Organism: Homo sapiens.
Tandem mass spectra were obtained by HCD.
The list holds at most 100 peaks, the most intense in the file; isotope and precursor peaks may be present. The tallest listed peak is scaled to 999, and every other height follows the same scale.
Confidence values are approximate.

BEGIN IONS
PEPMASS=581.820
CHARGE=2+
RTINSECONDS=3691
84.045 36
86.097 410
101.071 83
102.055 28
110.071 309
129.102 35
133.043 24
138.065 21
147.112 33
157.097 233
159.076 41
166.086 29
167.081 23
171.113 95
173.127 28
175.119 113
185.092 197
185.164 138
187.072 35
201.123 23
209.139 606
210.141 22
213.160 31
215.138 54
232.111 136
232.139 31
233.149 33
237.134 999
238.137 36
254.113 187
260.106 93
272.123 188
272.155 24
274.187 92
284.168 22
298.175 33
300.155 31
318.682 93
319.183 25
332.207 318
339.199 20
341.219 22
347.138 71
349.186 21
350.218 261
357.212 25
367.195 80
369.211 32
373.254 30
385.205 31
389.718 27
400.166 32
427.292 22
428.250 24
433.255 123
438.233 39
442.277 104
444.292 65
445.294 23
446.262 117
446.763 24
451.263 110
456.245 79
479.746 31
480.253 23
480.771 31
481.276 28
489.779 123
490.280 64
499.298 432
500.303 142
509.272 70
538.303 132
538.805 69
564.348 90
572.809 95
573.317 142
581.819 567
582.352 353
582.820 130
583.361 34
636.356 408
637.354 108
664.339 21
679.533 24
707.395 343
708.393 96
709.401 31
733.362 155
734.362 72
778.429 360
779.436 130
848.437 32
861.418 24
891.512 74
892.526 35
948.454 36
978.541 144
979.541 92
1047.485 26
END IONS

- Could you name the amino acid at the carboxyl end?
  R (arginine).

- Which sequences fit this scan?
  SPSLAAHGPLGR (prob. 99%)

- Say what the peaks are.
  175.119 y1; 232.139 y2; 442.277 y4; 499.298 y5; 636.356 y6; 318.682 y6²⁺; 707.395 y7; 778.429 y8; 389.718 y8²⁺; 891.512 y9; 446.262 y9²⁺; 978.541 y10; 489.779 y10²⁺; 538.303 y11²⁺; 185.092 b2; 272.123 b3; 385.205 b4; 456.245 b5; 664.339 b7; 480.771 y10-H2O²⁺; 167.081 b2-H2O; 254.113 b3-H2O; 367.195 b4-H2O; 438.233 b5-H2O; 509.272 b6-H2O; 157.097 a2; 357.212 a4; 428.250 a5; 572.809 precursor-H2O²⁺; 581.819 precursor²⁺; 171.113 int. LG; 173.127 int. SL-CO; 201.123 int. SL; 298.175 int. PSL; 369.211 int. PSLA; 86.097 immonium L/I; 110.071 immonium H; 319.183 y6²⁺ 13C; 446.763 y9²⁺ 13C; 481.276 y10-H2O²⁺ 13C; 490.280 y10²⁺ 13C; 500.303 y5 13C; 538.805 y11²⁺ 13C; 637.354 y6 13C; 708.393 y7 13C; 709.401 y7 13C2; 779.436 y8 13C; 979.541 y10 13C

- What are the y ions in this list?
  y1, y2, y4, y5, y6, y7, y8, y9, y10 and y11.